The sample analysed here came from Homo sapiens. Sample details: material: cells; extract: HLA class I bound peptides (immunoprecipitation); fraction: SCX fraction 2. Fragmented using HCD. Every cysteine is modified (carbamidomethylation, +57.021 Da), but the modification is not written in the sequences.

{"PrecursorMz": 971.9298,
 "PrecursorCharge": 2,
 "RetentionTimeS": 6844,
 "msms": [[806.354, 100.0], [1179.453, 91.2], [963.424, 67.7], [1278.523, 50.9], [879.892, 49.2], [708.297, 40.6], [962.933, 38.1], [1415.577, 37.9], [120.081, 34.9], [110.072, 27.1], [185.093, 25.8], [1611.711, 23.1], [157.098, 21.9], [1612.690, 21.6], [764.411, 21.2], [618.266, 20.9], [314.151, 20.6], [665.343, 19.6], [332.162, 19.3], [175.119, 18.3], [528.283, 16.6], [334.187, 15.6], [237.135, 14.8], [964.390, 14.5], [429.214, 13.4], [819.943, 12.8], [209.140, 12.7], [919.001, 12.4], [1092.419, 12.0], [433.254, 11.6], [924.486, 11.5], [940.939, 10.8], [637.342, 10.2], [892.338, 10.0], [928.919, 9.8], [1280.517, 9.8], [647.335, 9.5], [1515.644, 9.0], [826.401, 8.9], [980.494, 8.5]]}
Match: SPFPVHVSEACNPN[Deamidated]ACR, confident
Modified residues: deamidation on N14
Formula: C81H123N25O27S2
Mass error: -0.6 ppm
Backbone bonds with an ion: 11 of 16
Protein match: Filamin-C (FLNC, Q14315)
Position in protein: 462-478
Taxon: Homo sapiens
Neutral mass: 1941.845 Da
Order not fixed by the main ion series: S1-P2, C11-N12, P13-C16
Assigned peaks: 110.07: imm. H; 120.08: imm. F; 157.10: a2; 175.12: y1; 185.09: b2; 209.14: int VH-CO; 237.14: int VH; 314.15: b3-H2O; 332.16: b3; 334.19: int PVH; 429.21: b4; 433.25: int PVHV; 528.28: b5; 618.27: y5; 647.34: b6-H2O; 665.34: b6; 708.30: y12++; 764.41: b7; 806.35: y14++; 879.89: y15++; 892.34: y7; 962.93: prec-H2O++; 963.42: prec-NH3++; 980.49: b9; 1092.42: y9; 1179.45: y10; 1278.52: y11; 1415.58: y12; 1611.71: y14